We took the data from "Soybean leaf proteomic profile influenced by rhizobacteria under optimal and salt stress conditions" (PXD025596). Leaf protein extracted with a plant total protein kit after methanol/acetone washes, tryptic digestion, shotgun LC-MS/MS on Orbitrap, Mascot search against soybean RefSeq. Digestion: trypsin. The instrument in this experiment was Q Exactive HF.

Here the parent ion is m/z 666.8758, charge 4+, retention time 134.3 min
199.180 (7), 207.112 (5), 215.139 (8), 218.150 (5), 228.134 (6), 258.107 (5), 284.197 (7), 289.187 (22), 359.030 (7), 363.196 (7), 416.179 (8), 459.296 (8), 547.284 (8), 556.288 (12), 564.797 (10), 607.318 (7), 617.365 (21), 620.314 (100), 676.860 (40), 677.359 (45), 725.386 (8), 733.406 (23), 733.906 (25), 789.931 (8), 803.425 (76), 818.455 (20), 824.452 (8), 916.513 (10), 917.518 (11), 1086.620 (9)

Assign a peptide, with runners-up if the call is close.
1. RLGHNFVGTEQILLGLIGEGTGIAAK: secure

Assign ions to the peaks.
218.15 y2; 289.19 y3; 459.30 y5; 617.37 y7; 803.43 y9; 916.51 y10; 1086.62 y12; 725.39 b6; 363.20 b6^2; 824.45 b7; 556.29 b10^2; 620.31 b11^2; 676.86 b12^2; 733.41 b13^2; 789.93 b14^2; 818.46 b15^2; 547.28 b10-H2O^2; 258.11 internal-EQ; 284.20 internal-LLG; 416.18 internal-GTEQ; 677.36 b12^2 13C; 733.91 b13^2 13C; 917.52 y10 13C